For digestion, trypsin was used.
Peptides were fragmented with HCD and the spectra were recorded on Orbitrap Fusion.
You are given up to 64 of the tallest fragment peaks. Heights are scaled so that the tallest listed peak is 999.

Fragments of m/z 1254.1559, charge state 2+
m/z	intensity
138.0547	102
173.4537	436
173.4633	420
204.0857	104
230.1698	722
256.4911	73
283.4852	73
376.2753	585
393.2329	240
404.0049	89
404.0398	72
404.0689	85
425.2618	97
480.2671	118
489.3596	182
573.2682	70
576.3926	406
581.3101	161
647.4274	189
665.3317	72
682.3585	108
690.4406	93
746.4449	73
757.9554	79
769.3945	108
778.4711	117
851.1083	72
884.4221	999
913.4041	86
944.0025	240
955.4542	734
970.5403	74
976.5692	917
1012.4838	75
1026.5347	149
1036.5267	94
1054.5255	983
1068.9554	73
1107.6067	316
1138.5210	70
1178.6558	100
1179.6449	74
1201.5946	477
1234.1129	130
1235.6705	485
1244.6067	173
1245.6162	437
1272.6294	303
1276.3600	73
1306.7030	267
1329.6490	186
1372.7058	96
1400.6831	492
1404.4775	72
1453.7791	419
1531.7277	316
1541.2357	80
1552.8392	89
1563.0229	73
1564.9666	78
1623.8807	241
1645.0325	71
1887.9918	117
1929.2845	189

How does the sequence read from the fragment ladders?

Precursor m/z 1254.1559, charge 2+, neutral mass 2506.297 Da.

y series (read from the C-terminus; start 19.018, water plus a proton):
y1 376.2753: +357.2575 = K(+229.16)
y2 489.3596: +113.0843 = L/I
y3 576.3926: +87.0330 = S
y4 647.4274: +71.0348 = A
y5 778.4711: +131.0437 = M
y7 976.5692: +198.0981 = maybe P + T; order not shown
y8 1107.6067: +131.0375 = M
y9 1178.6558: +71.0491 = A
y10 1235.6705: +57.0147 = G
y11 1306.7030: +71.0325 = A
y12 1453.7791: +147.0761 = F
y13 1552.8392: +99.0601 = V
y14 1623.8807: +71.0415 = A
Subtract the last y ion from the whole peptide (MH+): 883.42 = a gap, not read here

b ions: N-terminus first, starting mass one proton (1.007):
b1 393.2329: +392.2256 = Y with the terminal +229.16
b2 480.2671: +87.0342 = S
b3 581.3101: +101.0430 = T
b4 682.3585: +101.0484 = T
b5 769.3945: +87.0360 = S
b6 884.4221: +115.0276 = D
b7 955.4542: +71.0321 = A
b8 1054.5255: +99.0713 = V
b9 1201.5946: +147.0691 = F
b10 1272.6294: +71.0348 = A
b11 1329.6490: +57.0196 = G
b12 1400.6831: +71.0341 = A
b13 1531.7277: +131.0446 = M

Result: (tmt)-YSTTSDAVFAGAM<gap 198.0981>MASLK(tmt), incomplete where a mass is shown. Any L could be I.

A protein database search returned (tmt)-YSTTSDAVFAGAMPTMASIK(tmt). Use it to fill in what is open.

PT weighs 198.100, for the gap of 198.0981.
Calculated mass 2506.285 Da; observed 2506.297 Da.

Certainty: almost certain
Interpreted peaks: b6 884.4221, b8 1054.5255, y7 976.5692, b7 955.4542, cleaved tag 230.1698, y1 376.2753, b12 1400.6831, y10 1235.6705, b9 1201.5946, y12 1453.7791, y3 576.3926, b13 1531.7277, y8 1107.6067, b10 1272.6294, y11 1306.7030, y14 1623.8807, b1 393.2329, y4 647.4274, b11 1329.6490, y2 489.3596, b3 581.3101, a8 1026.5347, b2 480.2671, y5 778.4711, b4 682.3585, b5 769.3945, y9 1178.6558, y13 1552.8392